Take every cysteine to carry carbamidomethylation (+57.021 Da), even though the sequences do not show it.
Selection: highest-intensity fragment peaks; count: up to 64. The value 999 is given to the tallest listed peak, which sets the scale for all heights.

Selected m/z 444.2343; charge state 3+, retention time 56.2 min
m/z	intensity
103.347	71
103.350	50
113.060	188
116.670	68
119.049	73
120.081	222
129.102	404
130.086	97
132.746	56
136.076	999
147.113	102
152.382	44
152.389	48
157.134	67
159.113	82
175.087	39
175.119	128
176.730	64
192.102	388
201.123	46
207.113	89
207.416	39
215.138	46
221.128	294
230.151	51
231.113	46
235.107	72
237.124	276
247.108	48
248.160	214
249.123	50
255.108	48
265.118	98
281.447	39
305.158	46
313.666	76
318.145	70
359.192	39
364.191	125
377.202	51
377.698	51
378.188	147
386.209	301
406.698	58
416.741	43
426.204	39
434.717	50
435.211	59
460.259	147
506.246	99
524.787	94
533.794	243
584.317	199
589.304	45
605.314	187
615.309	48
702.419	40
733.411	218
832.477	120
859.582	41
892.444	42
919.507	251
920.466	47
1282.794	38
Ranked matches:
* YTFSVKVEETK (prob. 99%)
Mods: none | Theoretical neutral mass: 1329.6816 Da | Mass error: -0.4 ppm | Explained intensity: 62% | Bond coverage: 10 of 10 | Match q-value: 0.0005 | Neutral mass: 1329.681 Da
Matched peaks: y1 +K at 147.113; y2 +T at 248.160; y3 +E at 377.202; y4 +E at 506.246; y5 +V at 605.314; y6 +K at 733.411; y7 +V at 832.477; y7^2 at 416.741; y8 +S at 919.507; y8^2 at 460.259; y9^2 +F at 533.794; y10^2 +T at 584.317; b2 +YT at 265.118; y1-H2O at 129.102; y1-NH3 at 130.086; y2-H2O at 230.151; y3-H2O at 359.192; y9-H2O^2 at 524.787; b2-H2O at 247.108; a2 at 237.124; internal-FS-CO at 207.113; internal-TF-CO at 221.128; internal-TF-H2O at 231.113; internal-FS at 235.107; internal-TF at 249.123; Imm-F at 120.081; Imm-Y at 136.076

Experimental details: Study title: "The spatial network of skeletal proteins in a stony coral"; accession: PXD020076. Material from Stylophora pistillata was analysed. Experimental condition: material: skeleton (cleaned skeletal powder); treatment: BS3 cross-linking; extract: EDTA-soluble skeletal organic matrix. Digestion was done with trypsin. Instrument for these spectra: Q Exactive HF.